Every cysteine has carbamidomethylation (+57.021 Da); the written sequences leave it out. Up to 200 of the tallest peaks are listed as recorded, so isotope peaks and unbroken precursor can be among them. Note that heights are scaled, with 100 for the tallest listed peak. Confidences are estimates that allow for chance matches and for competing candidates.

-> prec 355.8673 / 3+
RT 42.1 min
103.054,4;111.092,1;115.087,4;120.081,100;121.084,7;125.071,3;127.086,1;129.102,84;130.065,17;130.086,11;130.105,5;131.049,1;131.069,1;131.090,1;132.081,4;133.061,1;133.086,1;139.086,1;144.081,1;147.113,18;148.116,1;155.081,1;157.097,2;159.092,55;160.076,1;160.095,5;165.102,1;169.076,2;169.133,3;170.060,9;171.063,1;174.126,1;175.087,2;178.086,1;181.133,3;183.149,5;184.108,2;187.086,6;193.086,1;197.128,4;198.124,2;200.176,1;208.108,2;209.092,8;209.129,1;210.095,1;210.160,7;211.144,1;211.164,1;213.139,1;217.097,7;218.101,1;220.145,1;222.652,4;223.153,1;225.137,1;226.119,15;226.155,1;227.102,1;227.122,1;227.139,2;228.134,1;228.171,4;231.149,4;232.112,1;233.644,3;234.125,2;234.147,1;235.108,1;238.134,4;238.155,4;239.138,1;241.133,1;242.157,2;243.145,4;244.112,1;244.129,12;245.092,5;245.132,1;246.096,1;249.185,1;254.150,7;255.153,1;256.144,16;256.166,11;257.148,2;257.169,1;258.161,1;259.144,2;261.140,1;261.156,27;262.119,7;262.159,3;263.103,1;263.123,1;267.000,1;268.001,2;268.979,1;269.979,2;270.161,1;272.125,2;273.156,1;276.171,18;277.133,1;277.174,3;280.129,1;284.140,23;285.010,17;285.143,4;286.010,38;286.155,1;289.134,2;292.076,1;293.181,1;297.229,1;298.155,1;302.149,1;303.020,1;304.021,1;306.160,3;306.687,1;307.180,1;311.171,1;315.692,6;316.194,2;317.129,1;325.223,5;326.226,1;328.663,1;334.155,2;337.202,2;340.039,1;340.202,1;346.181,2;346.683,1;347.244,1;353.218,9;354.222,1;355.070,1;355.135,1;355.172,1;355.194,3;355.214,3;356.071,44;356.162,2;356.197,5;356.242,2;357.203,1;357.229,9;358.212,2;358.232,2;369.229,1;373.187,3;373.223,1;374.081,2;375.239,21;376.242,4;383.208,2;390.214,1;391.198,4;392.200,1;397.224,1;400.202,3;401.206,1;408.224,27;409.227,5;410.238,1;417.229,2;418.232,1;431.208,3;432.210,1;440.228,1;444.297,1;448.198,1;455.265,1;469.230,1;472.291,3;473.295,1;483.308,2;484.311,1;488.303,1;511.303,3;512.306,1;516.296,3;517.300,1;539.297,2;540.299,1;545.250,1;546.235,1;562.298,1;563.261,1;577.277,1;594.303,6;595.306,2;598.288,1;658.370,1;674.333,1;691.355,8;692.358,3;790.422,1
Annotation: 120.081 is imm(F), 121.084 is imm(F) 13C, 129.102 is y1-H2O, 130.086 is y1-NH3, 130.105 is y1-H2O 13C, 147.113 is y1, 148.116 is y1 13C, 159.092 is imm(W), 160.095 is imm(W) 13C, 169.133 is internal-VP-CO, 197.128 is internal-VP, 200.176 is internal-KV-CO, 228.134 is b4-NH3²⁺, 228.171 is internal-KV, 234.125 is internal-FN-CO, 243.145 is y2-H2O, 244.129 is y2-NH3, 245.132 is y2-NH3 13C, 256.144 is internal-PW-CO, 257.148 is internal-PW-CO 13C, 258.161 is b2-H2O, 259.144 is b2-NH3, 261.156 is y2, 262.119 is internal-FN, 262.159 is y2 13C, 263.123 is internal-FN 13C, 276.171 is b2, 277.174 is b2 13C, 284.140 is internal-PW, 285.143 is internal-PW 13C, 306.160 is internal-WF-CO, 325.223 is internal-KVP, 326.226 is internal-KVP 13C, 334.155 is internal-WF, 346.181 is y5²⁺, 346.683 is y5²⁺ 13C, 347.244 is a3, 358.212 is b3-NH3, 375.239 is b3, 376.242 is b3 13C, 383.208 is internal-VPW, 390.214 is y3-H2O, 391.198 is y3-NH3, 392.200 is y3-NH3 13C, 408.224 is y3, 409.227 is y3 13C, 431.208 is internal-PWF, 432.210 is internal-PWF 13C, 444.297 is a4, 448.198 is internal-WFN, 455.265 is b4-NH3, 472.291 is b4, 473.295 is b4 13C, 511.303 is internal-KVPW, 512.306 is internal-KVPW 13C, 545.250 is internal-PWFN, 577.277 is y4-NH3, 594.303 is y4, 595.306 is y4 13C, 658.370 is b5, 674.333 is y5-NH3, 691.355 is y5, 692.358 is y5 13C, 790.422 is y6
Ranking:
1. FKVPWFNK - 99%
PTMs: none; Protein match: Nicotinate phosphoribosyltransferase (Naprt, Q9VQX4); Residues: 353-360; Species: Drosophila melanogaster; Order not fixed by the main ion series: F1-K2

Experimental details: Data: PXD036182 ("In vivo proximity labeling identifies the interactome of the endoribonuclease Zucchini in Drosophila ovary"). Sampled organism(s): Drosophila melanogaster. Sample details: material: ovary; extract: streptavidin-enriched biotinylated peptides. The proteins were cleaved with trypsin. Fragmentation by HCD; spectra measured on Orbitrap Eclipse.